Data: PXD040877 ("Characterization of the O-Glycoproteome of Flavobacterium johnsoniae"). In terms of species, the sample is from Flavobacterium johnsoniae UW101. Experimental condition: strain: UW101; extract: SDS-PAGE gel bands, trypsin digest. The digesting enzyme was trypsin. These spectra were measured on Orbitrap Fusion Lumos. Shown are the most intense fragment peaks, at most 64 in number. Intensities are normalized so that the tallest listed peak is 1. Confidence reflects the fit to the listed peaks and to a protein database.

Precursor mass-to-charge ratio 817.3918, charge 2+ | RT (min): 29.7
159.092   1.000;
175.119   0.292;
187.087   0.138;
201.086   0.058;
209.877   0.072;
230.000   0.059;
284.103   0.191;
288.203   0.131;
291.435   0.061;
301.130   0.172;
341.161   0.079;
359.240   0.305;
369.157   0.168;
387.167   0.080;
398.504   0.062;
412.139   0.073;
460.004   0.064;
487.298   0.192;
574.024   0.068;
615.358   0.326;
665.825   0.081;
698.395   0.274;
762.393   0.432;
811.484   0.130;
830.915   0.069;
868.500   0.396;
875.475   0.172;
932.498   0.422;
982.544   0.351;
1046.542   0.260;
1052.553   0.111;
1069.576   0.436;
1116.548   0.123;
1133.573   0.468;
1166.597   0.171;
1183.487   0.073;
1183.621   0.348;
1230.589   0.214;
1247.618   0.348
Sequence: EAWNSNGLM[Oxidation]QQAIR [very strong, 99%]
Monoisotopic mass: 1632.7678 Da | Explained intensity: 84% | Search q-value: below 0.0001 | Organism: Flavobacterium johnsoniae | Measured neutral mass: 1632.769 Da
Annotated peaks: 175.119 y1 | 288.203 y2 | 359.240 y3 | 487.298 y4 | 615.358 y5 | 762.393 y6 | 875.475 y7 | 932.498 y8 | 1046.542 y9 | 1133.573 y10 | 1247.618 y11 | 201.086 b2 | 387.167 b3 | 698.395 y6-CH4SO | 811.484 y7-CH4SO | 868.500 y8-CH4SO | 982.544 y9-CH4SO | 1069.576 y10-CH4SO | 1116.548 y10-NH3 | 1183.621 y11-CH4SO | 1230.589 y11-NH3 | 369.157 b3-H2O | 301.130 internal WN | 159.092 Imm-W